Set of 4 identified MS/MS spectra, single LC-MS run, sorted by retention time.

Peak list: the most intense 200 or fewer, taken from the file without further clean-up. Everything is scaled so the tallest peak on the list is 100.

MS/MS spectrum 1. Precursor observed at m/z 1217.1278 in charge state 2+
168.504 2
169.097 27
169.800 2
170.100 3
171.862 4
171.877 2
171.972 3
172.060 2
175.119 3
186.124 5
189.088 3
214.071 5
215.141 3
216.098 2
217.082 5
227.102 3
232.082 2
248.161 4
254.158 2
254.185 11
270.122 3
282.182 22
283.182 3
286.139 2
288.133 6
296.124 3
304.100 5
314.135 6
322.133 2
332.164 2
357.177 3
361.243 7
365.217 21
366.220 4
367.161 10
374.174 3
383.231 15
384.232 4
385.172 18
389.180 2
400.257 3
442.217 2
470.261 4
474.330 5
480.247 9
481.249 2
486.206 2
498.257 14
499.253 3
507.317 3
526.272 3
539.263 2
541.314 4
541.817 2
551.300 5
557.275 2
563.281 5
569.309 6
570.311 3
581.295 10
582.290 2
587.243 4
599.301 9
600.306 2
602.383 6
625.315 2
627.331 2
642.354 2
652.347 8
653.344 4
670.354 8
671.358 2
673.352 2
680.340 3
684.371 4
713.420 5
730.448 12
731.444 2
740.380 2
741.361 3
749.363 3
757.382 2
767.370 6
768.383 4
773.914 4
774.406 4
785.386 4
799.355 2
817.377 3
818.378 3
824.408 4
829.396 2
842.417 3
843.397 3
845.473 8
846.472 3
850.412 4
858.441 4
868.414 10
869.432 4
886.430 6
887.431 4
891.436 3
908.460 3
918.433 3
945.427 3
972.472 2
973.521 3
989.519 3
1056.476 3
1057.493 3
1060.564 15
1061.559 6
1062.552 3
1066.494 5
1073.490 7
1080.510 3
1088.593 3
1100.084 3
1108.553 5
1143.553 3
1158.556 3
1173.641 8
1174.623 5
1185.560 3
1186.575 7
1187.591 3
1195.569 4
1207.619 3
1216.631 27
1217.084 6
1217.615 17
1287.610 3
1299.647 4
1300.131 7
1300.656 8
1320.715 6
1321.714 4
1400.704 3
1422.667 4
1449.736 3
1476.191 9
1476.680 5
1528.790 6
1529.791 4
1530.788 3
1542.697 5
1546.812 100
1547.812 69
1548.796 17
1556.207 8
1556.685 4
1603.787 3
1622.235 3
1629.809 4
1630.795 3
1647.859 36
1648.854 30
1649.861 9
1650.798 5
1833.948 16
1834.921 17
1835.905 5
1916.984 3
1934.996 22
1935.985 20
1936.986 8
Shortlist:
  SEPAITWTPEFLSQDQGAILTK isolated at M+1 (firm)
Modified residues: none
Theoretical neutral mass: 2431.2271 Da
Matched intensity: 61%
Backbone bonds with an ion: 17 of 21
Fragment ions: 169.097 is internal PA, 170.100 is internal PA M+1, 189.088 is a2, 215.141 is internal IT, 216.098 is internal SQ, 217.082 is b2, 227.102 is internal EP, 248.161 is y2, 270.122 is internal TW-H2O, 282.182 is internal PAI, 286.139 is a3, 288.133 is internal TW, 296.124 is b3-H2O, 314.135 is b3, 357.177 is a4, 361.243 is y3, 367.161 is b4-H2O, 374.174 is internal PEF, 383.231 is internal PAIT, 384.232 is internal PAIT M+1, 385.172 is b4, 389.180 is internal TWT, 470.261 is a5, 474.330 is y4, 480.247 is b5-H2O, 481.249 is b5-H2O M+1, 498.257 is b5, 569.309 is internal PAITW, 570.311 is internal PAITW M+1, 581.295 is b6-H2O, 599.301 is b6, 600.306 is b6 M+1, 602.383 is y6, 652.347 is y12-NH3++, 670.354 is internal PAITWT, 671.358 is internal PAITWT M+1, 713.420 is y7-NH3, 730.448 is y7, 767.370 is b7-H2O, 773.914 is y14++, 785.386 is b7, 845.473 is y8, 846.472 is y8 M+1, 858.441 is a8, 868.414 is b8-H2O, 886.430 is b8, 887.431 is b8 M+1, 908.460 is y16-H2O++, 973.521 is y9, 1060.564 is y10, 1061.559 is y10 M+1, 1100.084 is y20-NH3++, 1173.641 is y11, 1207.619 is precursor-H2O++, 1320.715 is y12, 1321.714 is y12 M+1, 1528.790 is y14-H2O, 1529.791 is y14-H2O M+1, 1530.788 is y14-H2O M+2, 1546.812 is y14, 1547.812 is y14 M+1, 1647.859 is y15, 1648.854 is y15 M+1, 1649.861 is y15 M+2, 1833.948 is y16, 1916.984 is y17-H2O, 1934.996 is y17, 1935.985 is y17 M+1, 1936.986 is y17 M+2

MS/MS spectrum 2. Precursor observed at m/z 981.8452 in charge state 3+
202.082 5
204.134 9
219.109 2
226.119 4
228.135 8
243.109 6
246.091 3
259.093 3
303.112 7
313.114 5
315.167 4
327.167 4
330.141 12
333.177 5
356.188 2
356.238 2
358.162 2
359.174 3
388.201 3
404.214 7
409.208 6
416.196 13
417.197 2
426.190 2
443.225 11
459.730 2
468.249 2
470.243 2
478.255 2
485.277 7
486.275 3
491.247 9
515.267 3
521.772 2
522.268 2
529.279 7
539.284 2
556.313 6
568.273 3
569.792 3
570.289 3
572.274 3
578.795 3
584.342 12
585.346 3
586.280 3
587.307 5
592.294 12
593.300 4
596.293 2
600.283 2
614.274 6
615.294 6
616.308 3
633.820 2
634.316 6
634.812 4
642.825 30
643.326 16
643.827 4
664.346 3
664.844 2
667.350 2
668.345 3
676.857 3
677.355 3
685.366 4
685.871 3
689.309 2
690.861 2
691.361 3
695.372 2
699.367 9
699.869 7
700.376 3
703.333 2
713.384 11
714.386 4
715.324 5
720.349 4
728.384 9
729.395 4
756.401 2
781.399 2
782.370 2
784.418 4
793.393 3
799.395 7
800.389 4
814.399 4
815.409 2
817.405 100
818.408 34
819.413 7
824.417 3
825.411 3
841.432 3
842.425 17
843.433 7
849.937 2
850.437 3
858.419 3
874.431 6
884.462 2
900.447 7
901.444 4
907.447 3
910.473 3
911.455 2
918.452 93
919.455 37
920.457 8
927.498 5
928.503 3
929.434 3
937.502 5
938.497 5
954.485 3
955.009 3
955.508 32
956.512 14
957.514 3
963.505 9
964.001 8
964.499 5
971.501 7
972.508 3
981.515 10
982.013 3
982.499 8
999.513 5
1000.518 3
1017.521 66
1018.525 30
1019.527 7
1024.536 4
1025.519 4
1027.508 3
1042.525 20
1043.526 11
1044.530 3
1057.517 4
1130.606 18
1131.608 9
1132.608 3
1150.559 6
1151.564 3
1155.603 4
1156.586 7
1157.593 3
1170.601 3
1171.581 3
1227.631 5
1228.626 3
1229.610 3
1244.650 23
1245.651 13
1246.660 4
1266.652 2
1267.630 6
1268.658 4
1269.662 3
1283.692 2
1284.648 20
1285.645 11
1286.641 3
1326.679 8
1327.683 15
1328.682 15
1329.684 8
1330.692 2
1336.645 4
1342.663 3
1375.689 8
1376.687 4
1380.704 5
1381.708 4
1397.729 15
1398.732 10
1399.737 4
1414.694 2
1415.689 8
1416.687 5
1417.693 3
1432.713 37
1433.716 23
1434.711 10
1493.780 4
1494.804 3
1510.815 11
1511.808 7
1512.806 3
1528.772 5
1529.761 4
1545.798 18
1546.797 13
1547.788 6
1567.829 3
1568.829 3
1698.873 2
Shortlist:
  NLKEVEEISNQIIGMNLVTPQTSAEGK isolated at M+1 (firm)
Modified residues: none
Theoretical neutral mass: 2941.5067 Da
Matched intensity: 78%
Backbone bonds with an ion: 23 of 26
Fragment ions: 202.082 is internal SN, 204.134 is y2, 226.119 is internal PQ, 228.135 is b2, 243.109 is internal NQ, 246.091 is internal MN, 259.093 is internal EE, 303.112 is internal GMN, 315.167 is y3-H2O, 327.167 is internal TPQ, 330.141 is internal SNQ, 333.177 is y3, 358.162 is internal EVE, 359.174 is internal MNL, 404.214 is y4, 409.208 is y8++, 416.196 is internal IGMN, 417.197 is internal IGMN M+1, 443.225 is internal ISNQ, 459.730 is y9++, 468.249 is b4-NH3, 478.255 is b8++, 485.277 is b4, 491.247 is y5, 521.772 is b9++, 569.792 is b10-H2O++, 570.289 is b10-H2O++ M+1, 578.795 is b10++, 584.342 is b5, 585.346 is b5 M+1, 592.294 is y6, 593.300 is y6 M+1, 614.274 is internal PQTSAE, 633.820 is b11-H2O++, 634.316 is b11-NH3++, 634.812 is b11-NH3++ M+1, 642.825 is b11++, 643.326 is b11++ M+1, 643.827 is b11++ M+2, 690.861 is b12-NH3++, 691.361 is b12-NH3++ M+1, 695.372 is b6-H2O, 699.367 is b12++, 699.869 is b12++ M+1, 700.376 is b12++ M+2, 703.333 is y7-NH3, 713.384 is b6, 714.386 is b6 M+1, 720.349 is y7, 784.418 is b14++, 799.395 is y8-H2O, 817.405 is y8, 818.408 is y8 M+1, 819.413 is y8 M+2, 824.417 is b7-H2O, 841.432 is b15-NH3++, 842.425 is b7, 843.433 is b7 M+1, 849.937 is b15++, 850.437 is b15++ M+1, 900.447 is y9-H2O, 901.444 is y9-H2O M+1, 918.452 is y9, 919.455 is y9 M+1, 920.457 is y9 M+2, 937.502 is b8-H2O, 938.497 is b8-H2O M+1, 955.508 is b8, 956.512 is b8 M+1, 957.514 is b8 M+2, 963.505 is b17++, 964.001 is b17++ M+1, 964.499 is b17++ M+2, 981.515 is precursor+++, 999.513 is y10-H2O, 1000.518 is y10-H2O M+1, 1017.521 is y10, 1018.525 is y10 M+1, 1019.527 is y10 M+2, 1024.536 is b9-H2O, 1025.519 is b9-NH3, 1130.606 is y11, 1131.608 is y11 M+1, 1132.608 is y11 M+2, 1156.586 is b10, 1157.593 is b10 M+1, 1171.581 is y22-NH3++, 1227.631 is y12-NH3, 1228.626 is y12-NH3 M+1, 1244.650 is y12, 1245.651 is y12 M+1, 1246.660 is y12 M+2, 1284.648 is b11, 1285.645 is b11 M+1, 1286.641 is b11 M+2, 1375.689 is y13, 1376.687 is y13 M+1, 1380.704 is b12-NH3, 1381.708 is b12-NH3 M+1, 1397.729 is b12, 1398.732 is b12 M+1, 1399.737 is b12 M+2, 1414.694 is y14-H2O, 1415.689 is y14-NH3, 1416.687 is y14-NH3 M+1, 1417.693 is y14-NH3 M+2, 1432.713 is y14, 1433.716 is y14 M+1, 1434.711 is y14 M+2, 1493.780 is b13-NH3, 1510.815 is b13, 1511.808 is b13 M+1, 1512.806 is b13 M+2, 1528.772 is y15-NH3, 1545.798 is y15, 1546.797 is y15 M+1, 1547.788 is y15 M+2, 1567.829 is b14, 1568.829 is b14 M+1, 1698.873 is b15

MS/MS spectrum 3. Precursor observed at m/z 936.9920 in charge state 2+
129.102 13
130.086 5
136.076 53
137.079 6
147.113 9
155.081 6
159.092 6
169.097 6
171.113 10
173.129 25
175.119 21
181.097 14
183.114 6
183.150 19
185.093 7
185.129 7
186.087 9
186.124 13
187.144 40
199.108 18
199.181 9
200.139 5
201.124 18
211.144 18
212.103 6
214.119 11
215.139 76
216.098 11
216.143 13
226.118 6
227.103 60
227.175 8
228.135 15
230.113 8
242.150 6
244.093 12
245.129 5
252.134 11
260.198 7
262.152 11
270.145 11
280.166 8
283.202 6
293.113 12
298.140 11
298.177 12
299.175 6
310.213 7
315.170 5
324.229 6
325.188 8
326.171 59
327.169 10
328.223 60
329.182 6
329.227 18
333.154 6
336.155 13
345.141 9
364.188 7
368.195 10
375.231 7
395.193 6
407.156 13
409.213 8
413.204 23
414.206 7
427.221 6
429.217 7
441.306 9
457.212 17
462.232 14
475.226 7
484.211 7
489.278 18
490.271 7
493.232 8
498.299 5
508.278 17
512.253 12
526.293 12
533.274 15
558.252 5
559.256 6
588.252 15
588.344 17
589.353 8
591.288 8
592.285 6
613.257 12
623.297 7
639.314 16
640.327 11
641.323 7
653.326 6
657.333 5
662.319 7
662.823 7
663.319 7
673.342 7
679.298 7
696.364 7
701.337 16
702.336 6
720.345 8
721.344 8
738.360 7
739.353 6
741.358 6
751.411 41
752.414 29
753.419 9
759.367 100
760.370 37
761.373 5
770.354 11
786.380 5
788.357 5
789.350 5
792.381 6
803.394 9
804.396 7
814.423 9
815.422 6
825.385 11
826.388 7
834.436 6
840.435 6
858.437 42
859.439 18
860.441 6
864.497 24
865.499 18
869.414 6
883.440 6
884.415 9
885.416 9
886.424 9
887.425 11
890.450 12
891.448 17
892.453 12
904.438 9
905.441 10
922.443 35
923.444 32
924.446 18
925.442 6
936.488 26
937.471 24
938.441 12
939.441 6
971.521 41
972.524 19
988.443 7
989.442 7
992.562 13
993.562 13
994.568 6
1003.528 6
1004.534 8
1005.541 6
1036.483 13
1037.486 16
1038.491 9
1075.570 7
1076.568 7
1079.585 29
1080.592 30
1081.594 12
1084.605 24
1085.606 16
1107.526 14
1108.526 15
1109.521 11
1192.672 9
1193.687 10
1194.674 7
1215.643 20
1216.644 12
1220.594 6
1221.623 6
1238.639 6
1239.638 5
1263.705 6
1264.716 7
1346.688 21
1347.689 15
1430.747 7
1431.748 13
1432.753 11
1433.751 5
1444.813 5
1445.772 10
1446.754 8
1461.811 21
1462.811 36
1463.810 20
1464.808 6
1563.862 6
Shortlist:
  SLPEVMMILVPEAWEK isolated at M+1 (firm)
Modified residues: none
Theoretical neutral mass: 1870.9573 Da
Matched intensity: 29%
Backbone bonds with an ion: 13 of 15
Fragment ions: 129.102 is y1-H2O, 130.086 is y1-NH3, 147.113 is y1, 159.092 is Imm-W, 173.129 is a2, 183.114 is b2-H2O, 201.124 is b2, 280.166 is b3-H2O, 298.140 is internal PEA, 298.177 is b3, 310.213 is internal LVP, 326.171 is internal PEV, 409.213 is b4-H2O, 427.221 is b4, 457.212 is internal PEVM, 462.232 is y3, 508.278 is b5-H2O, 526.293 is b5, 533.274 is y4, 588.252 is internal PEVMM, 639.314 is b6-H2O, 657.333 is b6, 662.319 is y5, 663.319 is y5 M+1, 701.337 is internal PEVMMI, 702.336 is internal PEVMMI M+1, 741.358 is y6-H2O, 759.367 is y6, 760.370 is y6 M+1, 761.373 is y6 M+2, 770.354 is b7-H2O, 840.435 is y7-H2O, 858.437 is y7, 859.439 is y7 M+1, 860.441 is y7 M+2, 883.440 is b8-H2O, 936.488 is precursor++, 971.521 is y8, 972.524 is y8 M+1, 1084.605 is y9, 1085.606 is y9 M+1, 1215.643 is y10, 1216.644 is y10 M+1, 1346.688 is y11, 1347.689 is y11 M+1

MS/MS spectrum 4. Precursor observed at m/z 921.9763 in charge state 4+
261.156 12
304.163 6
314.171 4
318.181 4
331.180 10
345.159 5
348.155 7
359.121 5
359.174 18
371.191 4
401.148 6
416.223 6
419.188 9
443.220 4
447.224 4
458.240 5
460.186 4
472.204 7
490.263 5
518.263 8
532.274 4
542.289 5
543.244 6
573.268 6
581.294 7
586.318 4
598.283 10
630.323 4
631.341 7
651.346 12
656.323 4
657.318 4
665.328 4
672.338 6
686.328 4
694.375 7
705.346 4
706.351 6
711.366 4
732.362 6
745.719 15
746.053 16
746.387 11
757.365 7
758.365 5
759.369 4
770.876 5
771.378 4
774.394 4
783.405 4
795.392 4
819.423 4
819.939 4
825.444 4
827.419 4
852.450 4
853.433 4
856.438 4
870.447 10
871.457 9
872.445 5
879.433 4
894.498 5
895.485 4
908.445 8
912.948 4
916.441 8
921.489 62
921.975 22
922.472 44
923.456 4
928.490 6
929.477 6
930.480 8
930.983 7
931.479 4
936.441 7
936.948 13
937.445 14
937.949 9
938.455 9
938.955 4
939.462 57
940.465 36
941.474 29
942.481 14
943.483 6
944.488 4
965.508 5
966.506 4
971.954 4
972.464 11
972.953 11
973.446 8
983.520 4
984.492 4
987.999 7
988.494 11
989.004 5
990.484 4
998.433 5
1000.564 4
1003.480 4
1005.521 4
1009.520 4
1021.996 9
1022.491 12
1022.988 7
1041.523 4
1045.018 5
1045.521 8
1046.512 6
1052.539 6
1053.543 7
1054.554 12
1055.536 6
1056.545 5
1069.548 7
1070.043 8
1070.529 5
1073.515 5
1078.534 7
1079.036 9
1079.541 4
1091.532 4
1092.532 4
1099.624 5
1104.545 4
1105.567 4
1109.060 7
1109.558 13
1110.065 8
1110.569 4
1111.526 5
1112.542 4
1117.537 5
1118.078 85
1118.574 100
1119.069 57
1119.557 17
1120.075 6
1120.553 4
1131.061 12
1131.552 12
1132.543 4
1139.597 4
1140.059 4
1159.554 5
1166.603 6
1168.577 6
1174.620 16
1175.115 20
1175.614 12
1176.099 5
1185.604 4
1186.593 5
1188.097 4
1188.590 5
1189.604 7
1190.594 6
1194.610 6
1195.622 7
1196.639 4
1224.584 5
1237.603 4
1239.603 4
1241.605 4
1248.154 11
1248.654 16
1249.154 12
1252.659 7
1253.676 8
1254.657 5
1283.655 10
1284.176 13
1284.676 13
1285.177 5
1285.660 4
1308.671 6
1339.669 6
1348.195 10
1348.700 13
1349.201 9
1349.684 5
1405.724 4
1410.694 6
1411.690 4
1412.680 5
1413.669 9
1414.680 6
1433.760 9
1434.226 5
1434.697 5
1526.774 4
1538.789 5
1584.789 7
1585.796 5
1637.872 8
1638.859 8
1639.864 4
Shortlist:
  GGMIVDVFGIEAFLPGSQIDVKPIRDYDQYVNK isolated at M+1 (firm)
Modified residues: none
Theoretical neutral mass: 3682.8705 Da
Matched intensity: 36%
Backbone bonds with an ion: 18 of 32
Fragment ions: 261.156 is y2, 304.163 is internal VFG, 314.171 is internal VDV, 318.181 is internal FGI, 331.180 is a4, 348.155 is internal EAF, 359.174 is b4, 371.191 is internal GIEA, 447.224 is internal FGIE, 458.240 is b5, 573.268 is b6, 598.283 is internal PGSQID, 651.346 is y5, 657.318 is y10++, 672.338 is b7, 745.719 is y19+++, 746.053 is y19+++ M+1, 746.387 is y19+++ M+2, 783.405 is y20+++, 819.423 is b8, 1054.554 is b29+++, 1069.548 is y18++, 1070.043 is y18++ M+1, 1109.060 is y19-H2O++, 1109.558 is y19-NH3++, 1110.065 is y19-NH3++ M+1, 1110.569 is y19-NH3++ M+2, 1118.078 is y19++, 1118.574 is y19++ M+1, 1119.069 is y19++ M+2, 1174.620 is y20++, 1175.115 is y20++ M+1, 1175.614 is y20++ M+2, 1189.604 is b12, 1248.154 is y21++, 1248.654 is y21++ M+1, 1249.154 is y21++ M+2, 1283.655 is y22++, 1339.669 is y23-NH3++, 1348.195 is y23++, 1348.700 is y23++ M+1, 1349.201 is y23++ M+2, 1410.694 is y11, 1411.690 is y11 M+1, 1538.789 is y12, 1637.872 is y13

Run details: The sample material stems from Maribacter sp. MAR_2009_72. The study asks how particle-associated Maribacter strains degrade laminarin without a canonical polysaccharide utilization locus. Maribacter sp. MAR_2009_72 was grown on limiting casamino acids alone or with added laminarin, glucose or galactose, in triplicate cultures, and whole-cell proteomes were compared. The sample: strain: MAR_2009_72 (DSM 29384); material: cells; medium: HaHa_100V with 0.3 g/L casamino acids; treatment: galactose; dose: 2 g/L; time: harvest at OD600 0.25. The digesting enzyme was trypsin. MS2 spectra: HCD, acquired on Q Exactive HF.